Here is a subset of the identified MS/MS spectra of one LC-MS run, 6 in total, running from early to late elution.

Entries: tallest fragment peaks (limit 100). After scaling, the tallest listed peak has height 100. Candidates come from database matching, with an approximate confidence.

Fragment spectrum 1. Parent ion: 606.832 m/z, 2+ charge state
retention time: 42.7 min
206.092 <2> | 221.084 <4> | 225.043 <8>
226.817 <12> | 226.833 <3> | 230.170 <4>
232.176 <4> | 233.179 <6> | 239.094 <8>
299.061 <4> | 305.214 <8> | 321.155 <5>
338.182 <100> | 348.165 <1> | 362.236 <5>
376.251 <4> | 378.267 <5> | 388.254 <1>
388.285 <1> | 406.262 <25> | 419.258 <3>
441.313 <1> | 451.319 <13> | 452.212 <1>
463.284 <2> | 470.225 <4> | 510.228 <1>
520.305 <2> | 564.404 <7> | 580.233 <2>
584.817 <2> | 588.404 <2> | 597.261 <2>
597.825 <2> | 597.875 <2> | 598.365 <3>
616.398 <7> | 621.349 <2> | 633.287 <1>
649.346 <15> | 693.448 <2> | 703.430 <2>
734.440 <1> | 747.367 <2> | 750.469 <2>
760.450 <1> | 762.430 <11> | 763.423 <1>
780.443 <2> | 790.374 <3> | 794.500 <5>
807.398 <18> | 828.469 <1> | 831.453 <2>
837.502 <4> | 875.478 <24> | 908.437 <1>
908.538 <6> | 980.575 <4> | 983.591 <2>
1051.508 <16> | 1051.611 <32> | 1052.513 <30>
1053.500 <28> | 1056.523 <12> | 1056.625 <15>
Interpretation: [+304.2071]-TPISGDYR [very strong, 98%]
Elemental formula: C47[13C]7H86N12[15N]2O17 | Explained intensity: 42%
Identified fragments:
- 305.214: intact tag
- 321.155: y2-NH3
- 338.182: y2
- 378.267: a1
- 406.262: b1
- 470.225: int PISGD
- 510.228: y4
- 580.233: y5-NH3
- 588.404: a3
- 597.261: y5
- 597.825: parent-H2O++
- 616.398: b3
- 633.287: int PISGDY
- 703.430: b4
- 760.450: b5
- 790.374: y7-NH3
- 807.398: y7
- 875.478: b6

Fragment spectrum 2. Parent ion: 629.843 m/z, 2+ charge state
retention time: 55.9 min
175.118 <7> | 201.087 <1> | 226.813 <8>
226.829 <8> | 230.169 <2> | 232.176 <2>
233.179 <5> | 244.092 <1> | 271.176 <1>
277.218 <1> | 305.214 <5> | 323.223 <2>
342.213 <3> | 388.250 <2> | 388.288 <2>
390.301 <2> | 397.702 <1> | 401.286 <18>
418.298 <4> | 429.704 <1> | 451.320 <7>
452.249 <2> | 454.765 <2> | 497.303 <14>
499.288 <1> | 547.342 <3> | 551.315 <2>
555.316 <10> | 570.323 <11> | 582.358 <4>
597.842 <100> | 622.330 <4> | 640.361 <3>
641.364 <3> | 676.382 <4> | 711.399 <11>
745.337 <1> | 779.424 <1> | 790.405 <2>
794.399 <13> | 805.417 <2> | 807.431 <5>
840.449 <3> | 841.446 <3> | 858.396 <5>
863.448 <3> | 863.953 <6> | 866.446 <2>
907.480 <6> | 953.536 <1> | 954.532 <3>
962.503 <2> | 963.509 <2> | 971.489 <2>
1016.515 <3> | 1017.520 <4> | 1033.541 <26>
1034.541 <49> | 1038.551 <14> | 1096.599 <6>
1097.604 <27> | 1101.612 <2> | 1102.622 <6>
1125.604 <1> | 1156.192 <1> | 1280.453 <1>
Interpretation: [+304.2071]-M[+15.9949]YQDLIR [strong, 90%]
Elemental formula: C49[13C]7H92N12[15N]2O16S | Explained intensity: 37%
Identified fragments:
- 175.118: y1
- 271.176: y2-NH3
- 305.214: intact tag
- 401.286: y3
- 452.249: b1
- 499.288: y4-NH3
- 551.315: b2-CH4SO
- 597.842: parent-CH4SO++
- 790.405: y6-NH3
- 794.399: b4-CH4SO
- 807.431: y6
- 858.396: b4
- 907.480: b5-CH4SO
- 971.489: b5

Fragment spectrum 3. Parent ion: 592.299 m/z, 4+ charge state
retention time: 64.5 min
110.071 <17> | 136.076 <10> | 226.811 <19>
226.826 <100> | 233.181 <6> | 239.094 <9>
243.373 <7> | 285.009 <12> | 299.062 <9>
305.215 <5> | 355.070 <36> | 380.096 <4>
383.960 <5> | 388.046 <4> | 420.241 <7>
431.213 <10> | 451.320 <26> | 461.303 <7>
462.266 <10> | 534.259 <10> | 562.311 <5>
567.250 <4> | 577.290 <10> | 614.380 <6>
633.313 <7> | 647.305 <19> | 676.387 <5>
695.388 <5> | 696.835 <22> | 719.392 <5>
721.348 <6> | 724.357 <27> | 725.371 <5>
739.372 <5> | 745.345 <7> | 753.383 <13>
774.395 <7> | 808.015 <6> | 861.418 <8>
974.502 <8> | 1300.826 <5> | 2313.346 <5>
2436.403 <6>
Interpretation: [+304.2071]-DSMRGDTPEVLHFDISSR [strong, 90%]
Elemental formula: C94[13C]7H161N27[15N]2O34S | Explained intensity: 33%
Identified fragments:
- 110.071: imm H
- 305.215: intact tag
- 420.241: b1
- 431.213: y7++
- 462.266: y4
- 534.259: b7++
- 577.290: y5
- 647.305: b9++
- 696.835: b10++
- 724.357: y6
- 753.383: b11++
- 861.418: y7
- 974.502: y8

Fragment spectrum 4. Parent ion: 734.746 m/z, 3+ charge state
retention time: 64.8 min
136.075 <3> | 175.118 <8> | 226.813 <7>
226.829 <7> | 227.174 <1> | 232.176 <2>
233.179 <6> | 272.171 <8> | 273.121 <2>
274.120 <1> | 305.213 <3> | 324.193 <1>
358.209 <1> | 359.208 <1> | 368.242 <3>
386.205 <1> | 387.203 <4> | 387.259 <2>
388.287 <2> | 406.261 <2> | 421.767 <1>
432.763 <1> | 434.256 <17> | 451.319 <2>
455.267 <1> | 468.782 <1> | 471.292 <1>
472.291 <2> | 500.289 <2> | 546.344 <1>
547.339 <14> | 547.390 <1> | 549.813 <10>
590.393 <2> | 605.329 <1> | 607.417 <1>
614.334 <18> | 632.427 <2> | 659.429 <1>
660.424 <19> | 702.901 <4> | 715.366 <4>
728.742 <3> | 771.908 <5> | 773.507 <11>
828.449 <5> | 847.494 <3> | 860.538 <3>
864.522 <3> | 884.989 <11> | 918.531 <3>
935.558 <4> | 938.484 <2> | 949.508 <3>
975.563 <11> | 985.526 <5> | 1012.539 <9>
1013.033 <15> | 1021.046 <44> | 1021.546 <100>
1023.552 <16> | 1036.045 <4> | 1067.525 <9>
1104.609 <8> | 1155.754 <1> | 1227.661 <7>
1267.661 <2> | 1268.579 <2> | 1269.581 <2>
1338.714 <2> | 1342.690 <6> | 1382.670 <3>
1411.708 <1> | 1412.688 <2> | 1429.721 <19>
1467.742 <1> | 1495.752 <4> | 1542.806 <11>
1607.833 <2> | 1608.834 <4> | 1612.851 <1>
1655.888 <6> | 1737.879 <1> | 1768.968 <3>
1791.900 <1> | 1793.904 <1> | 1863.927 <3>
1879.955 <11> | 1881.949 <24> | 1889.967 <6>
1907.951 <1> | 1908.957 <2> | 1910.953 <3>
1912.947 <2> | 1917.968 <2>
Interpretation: [+304.2071]-ELLLSDEYAEQK[+304.2071]R [very strong, 99%]
Elemental formula: C85[13C]14H162N20[15N]4O31 | Explained intensity: 40%
Identified fragments:
- 136.075: imm Y
- 175.118: y1
- 305.213: intact tag
- 368.242: y3++
- 406.261: a1
- 432.763: y4++
- 434.256: b1
- 547.339: b2
- 549.813: y6++
- 590.393: y2-NH3
- 605.329: y7-H2O++
- 607.417: y2
- 614.334: y7++
- 632.427: a3
- 660.424: b3
- 715.366: y9++
- 728.742: parent-H2O+++
- 771.908: y10++
- 773.507: b4
- 828.449: y11++
- 847.494: y4-NH3
- 860.538: b5
- 864.522: y4
- 884.989: y12++
- 918.531: y5-NH3
- 935.558: y5
- 975.563: b6
- 1104.609: b7
- 1227.661: y7
- 1267.661: b8
- 1338.714: b9
- 1342.690: y8
- 1411.708: y9-H2O
- 1412.688: y9-NH3
- 1429.721: y9
- 1467.742: b10
- 1542.806: y10
- 1655.888: y11
- 1768.968: y12

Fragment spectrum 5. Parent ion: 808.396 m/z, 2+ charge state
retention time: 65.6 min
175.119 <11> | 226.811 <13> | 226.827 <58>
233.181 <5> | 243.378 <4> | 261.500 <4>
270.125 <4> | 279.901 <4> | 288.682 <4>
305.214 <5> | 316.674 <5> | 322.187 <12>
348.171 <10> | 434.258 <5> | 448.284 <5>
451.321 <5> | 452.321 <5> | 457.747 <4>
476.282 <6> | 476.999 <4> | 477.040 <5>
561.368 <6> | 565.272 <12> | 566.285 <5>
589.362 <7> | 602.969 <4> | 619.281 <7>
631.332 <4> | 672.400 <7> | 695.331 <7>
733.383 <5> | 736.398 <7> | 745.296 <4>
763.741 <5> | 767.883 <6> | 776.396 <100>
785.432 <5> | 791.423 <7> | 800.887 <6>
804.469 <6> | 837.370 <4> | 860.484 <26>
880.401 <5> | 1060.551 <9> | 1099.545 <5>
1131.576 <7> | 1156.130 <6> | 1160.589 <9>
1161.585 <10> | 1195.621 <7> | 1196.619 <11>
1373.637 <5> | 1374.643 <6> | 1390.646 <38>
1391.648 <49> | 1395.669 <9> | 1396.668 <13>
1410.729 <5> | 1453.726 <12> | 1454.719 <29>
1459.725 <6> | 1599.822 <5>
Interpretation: [+304.2071]-GNIM[+15.9949]WENEFR [strong, 90%]
Elemental formula: C65[13C]7H107N17[15N]2O21S | Explained intensity: 28%
Identified fragments:
- 175.119: y1
- 305.214: intact tag
- 322.187: y2
- 448.284: a2
- 476.282: b2
- 561.368: a3
- 565.272: y4
- 589.362: b3
- 672.400: b4-CH4SO
- 736.398: b4
- 776.396: parent-CH4SO++
- 880.401: y6

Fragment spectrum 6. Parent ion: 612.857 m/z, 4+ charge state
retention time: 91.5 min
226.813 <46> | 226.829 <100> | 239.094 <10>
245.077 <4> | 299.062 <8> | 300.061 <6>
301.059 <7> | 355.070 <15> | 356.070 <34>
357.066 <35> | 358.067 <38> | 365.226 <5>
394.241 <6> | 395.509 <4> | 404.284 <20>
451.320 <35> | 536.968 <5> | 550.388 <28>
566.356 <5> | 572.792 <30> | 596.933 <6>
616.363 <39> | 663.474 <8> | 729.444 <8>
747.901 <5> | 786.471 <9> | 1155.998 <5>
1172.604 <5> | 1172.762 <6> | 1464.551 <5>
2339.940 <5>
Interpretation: [+304.2071]-VPDIGADEVEITEILVK[+304.2071] [strong, 90%]
Elemental formula: C98[13C]14H188N20[15N]4O35 | Explained intensity: 27%
Identified fragments:
- 404.284: b1
- 451.320: y1
- 550.388: y2
- 616.363: b3
- 663.474: y3
- 729.444: b4
- 786.471: b5

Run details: Proteins were subjected to digestion with trypsin. MS instrument: Orbitrap Fusion Lumos.